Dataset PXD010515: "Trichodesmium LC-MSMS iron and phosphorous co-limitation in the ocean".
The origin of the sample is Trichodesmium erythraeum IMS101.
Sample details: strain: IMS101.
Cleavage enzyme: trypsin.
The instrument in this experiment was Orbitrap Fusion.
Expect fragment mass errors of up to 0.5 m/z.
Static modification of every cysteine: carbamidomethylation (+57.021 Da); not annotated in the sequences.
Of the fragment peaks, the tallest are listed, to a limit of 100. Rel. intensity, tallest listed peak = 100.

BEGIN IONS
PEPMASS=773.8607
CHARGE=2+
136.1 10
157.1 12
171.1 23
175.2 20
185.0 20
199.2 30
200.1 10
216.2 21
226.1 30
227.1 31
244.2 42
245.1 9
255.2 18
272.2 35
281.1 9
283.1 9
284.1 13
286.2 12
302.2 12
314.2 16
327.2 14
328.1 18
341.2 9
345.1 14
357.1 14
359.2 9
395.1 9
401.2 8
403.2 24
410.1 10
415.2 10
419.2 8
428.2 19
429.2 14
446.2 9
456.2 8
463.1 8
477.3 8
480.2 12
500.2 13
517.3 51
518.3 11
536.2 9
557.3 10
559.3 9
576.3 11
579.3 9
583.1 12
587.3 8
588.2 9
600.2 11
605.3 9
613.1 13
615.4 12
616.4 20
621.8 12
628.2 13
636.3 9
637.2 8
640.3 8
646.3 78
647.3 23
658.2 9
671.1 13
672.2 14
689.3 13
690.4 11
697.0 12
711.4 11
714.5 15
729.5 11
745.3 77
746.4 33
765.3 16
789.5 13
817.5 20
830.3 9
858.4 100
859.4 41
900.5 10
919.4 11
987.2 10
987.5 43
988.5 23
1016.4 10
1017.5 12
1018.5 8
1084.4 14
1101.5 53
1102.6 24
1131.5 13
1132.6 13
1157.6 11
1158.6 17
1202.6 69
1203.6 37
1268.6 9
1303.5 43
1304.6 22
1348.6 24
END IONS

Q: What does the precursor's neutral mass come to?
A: Multiplying (m/z − 1.00728) by 2 gives a neutral mass of 1545.707 Da.

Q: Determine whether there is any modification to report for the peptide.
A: Nope.

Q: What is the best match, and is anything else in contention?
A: NETTNELVENMPR, 99%

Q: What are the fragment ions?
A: {"858.4": "y7", "646.3": "y5", "745.3": "y6", "1202.6": "y10", "1101.5": "y9", "517.3": "y4", "1303.5": "y11", "987.5": "y8", "244.2": "b2", "859.4": "y7 isotope", "1203.6": "y10 isotope", "272.2": "y2", "746.4": "y6 isotope", "227.1": "b2-NH3", "226.1": "b2-H2O", "403.2": "y3", "1102.6": "y9 isotope", "988.5": "y8 isotope", "647.3": "y5 isotope", "1304.6": "y11 isotope", "175.2": "y1", "428.2": "b4-H2O", "255.2": "y2-NH3", "328.1": "b3-NH3", "672.2": "b6-NH3", "327.2": "b3-H2O", "345.1": "b3", "689.3": "b6", "500.2": "y4-NH3", "628.2": "y5-H2O", "157.1": "y1-H2O", "518.3": "y4 isotope", "446.2": "b4"}

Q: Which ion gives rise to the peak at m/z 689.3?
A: m/z 689.3 is due to b6, that is, the first 6 residues (NETTNE), charge 1+.